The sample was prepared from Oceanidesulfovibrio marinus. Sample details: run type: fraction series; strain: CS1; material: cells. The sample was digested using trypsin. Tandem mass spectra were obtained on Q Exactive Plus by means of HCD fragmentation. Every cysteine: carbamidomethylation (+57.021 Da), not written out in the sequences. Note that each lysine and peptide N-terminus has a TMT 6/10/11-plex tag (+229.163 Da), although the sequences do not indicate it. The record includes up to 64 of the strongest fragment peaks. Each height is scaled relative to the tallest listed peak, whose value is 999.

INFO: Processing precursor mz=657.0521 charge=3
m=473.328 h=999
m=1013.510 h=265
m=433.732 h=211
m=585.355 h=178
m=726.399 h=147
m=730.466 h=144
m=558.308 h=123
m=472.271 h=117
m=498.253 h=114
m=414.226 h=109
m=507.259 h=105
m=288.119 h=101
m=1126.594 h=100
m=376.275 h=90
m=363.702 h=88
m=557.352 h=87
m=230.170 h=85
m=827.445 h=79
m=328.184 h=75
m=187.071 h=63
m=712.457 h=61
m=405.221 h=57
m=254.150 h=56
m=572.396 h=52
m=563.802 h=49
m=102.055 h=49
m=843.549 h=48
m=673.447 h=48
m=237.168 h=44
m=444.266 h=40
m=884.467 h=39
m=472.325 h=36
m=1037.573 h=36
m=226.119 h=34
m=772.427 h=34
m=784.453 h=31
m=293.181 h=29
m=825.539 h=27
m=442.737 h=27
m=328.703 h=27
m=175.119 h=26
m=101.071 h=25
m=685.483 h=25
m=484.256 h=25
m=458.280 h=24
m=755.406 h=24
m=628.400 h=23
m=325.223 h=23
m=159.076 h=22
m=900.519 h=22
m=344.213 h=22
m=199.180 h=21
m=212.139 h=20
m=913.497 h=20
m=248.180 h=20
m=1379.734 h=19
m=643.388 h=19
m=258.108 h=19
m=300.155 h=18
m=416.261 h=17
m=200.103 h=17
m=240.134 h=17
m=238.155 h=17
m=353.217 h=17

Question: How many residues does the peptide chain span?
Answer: The peptide has 15 residues.

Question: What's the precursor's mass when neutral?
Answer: (m/z − 1.00728) × 3 = 1968.134 Da.

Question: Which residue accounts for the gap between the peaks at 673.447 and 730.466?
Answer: That is a gap of 57.019, so it matches glycine (G) (residue mass 57.021).

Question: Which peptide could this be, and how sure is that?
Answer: VDNPATGEIIGTVPK - firm

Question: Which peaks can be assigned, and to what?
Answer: imm E = 102.055 | internal-TG = 159.076 | internal-GE = 187.071 | whole tag = 230.170 | y2^2 = 237.168 | internal-TGE = 288.119 | internal-GEI = 300.155 | y1 = 376.275 | b2 = 444.266 | y2 = 473.328 | b3 = 558.308 | y3 = 572.396 | y4 = 673.447 | y5-H2O = 712.457 | b5 = 726.399 | y5 = 730.466 | y6-H2O = 825.539 | b6 = 827.445 | y6 = 843.549 | b7 = 884.467 | b8 = 1013.510 | b9 = 1126.594 | b12-H2O = 1379.734